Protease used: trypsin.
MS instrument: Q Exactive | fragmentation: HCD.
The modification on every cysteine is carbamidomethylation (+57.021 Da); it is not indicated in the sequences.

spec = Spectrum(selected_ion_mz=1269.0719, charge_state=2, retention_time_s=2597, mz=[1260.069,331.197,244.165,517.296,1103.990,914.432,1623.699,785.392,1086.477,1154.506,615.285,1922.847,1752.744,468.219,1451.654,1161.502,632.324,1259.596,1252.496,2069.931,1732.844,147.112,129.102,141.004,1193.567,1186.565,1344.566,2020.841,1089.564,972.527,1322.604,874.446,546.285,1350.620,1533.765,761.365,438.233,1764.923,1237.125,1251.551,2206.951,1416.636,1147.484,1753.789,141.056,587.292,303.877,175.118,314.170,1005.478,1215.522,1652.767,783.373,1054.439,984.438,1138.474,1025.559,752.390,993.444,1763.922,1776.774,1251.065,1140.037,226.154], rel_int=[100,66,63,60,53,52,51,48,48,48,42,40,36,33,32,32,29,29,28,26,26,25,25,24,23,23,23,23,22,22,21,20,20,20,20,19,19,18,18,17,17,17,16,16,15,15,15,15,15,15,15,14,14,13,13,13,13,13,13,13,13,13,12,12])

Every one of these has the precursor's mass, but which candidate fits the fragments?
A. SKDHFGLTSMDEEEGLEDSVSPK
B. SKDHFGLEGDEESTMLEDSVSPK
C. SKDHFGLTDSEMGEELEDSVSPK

B

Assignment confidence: confident
Labelled peaks: 129.10 = y1-H2O, 147.11 = y1, 226.15 = y2-H2O, 244.17 = y2, 314.17 = y3-NH3, 331.20 = y3, 468.22 = b4, 517.30 = y5, 587.29 = a5, 615.29 = b5, 632.32 = y6, 761.37 = y7, 785.39 = b7, 874.45 = y8, 914.43 = b8, 1054.44 = b19++, 1086.48 = b10, 1138.47 = b21-H2O++, 1147.48 = b21++, 1161.50 = y21++, 1193.57 = y11, 1215.52 = b11, 1260.07 = prec-H2O++, 1322.60 = y12, 1344.57 = b12, 1451.65 = y13, 1623.70 = y15, 1752.74 = y16, 1776.77 = b16, 1922.85 = y18, 2020.84 = b18, 2069.93 = y19, 2206.95 = b20